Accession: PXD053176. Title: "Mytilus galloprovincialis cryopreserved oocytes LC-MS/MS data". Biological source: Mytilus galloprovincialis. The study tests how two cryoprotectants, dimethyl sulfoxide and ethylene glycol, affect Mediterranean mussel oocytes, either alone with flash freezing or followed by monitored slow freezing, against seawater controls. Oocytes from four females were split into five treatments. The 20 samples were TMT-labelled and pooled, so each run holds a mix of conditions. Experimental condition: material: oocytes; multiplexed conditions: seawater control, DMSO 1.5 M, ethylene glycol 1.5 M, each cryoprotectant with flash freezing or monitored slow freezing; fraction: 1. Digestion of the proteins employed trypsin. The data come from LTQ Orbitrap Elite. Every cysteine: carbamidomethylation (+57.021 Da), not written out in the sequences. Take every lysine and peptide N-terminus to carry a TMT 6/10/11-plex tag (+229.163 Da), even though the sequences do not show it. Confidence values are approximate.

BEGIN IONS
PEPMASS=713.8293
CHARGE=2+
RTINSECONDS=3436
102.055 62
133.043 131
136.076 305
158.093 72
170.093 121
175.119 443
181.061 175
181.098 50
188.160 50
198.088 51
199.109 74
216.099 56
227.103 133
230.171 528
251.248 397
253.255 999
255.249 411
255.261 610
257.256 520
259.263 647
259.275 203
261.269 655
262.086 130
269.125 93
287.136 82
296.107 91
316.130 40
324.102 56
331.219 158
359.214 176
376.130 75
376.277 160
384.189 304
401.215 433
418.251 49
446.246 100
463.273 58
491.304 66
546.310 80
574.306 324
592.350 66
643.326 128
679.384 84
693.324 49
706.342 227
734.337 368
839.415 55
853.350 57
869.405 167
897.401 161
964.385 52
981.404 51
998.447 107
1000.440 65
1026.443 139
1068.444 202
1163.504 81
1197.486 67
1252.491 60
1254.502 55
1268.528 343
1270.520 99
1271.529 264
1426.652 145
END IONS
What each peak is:
175.119: y1
401.215: y3
693.324: y5
853.350: y6
981.404: y7
1068.444: y8
359.214: b1
446.246: b2
574.306: b3
734.337: b4
897.401: b5
1026.443: b6
158.093: y1-NH3
287.136: y2-NH3
384.189: y3-NH3
964.385: y7-NH3
331.219: a1
418.251: a2
546.310: a3
706.342: a4
869.405: a5
998.447: a6
1426.652: p
376.130: internal SQC
102.055: immonium E
133.043: immonium C(cam)
136.076: immonium Y
230.171: tag ion
Putative IDs: {"ESQCYEPER": "99%"}
PTMs: only the fixed ones; Formula: C56[13C]4H92N15[15N]O22S; Theoretical neutral mass: 1425.6397 Da; Matched intensity: 41%; Bonds covered: 7 of 8; Protein match: Clathrin heavy chain (MGAL_10B026917, A0A8B6GYC9); Protein positions: 756-764; Observed mass: 1425.644 Da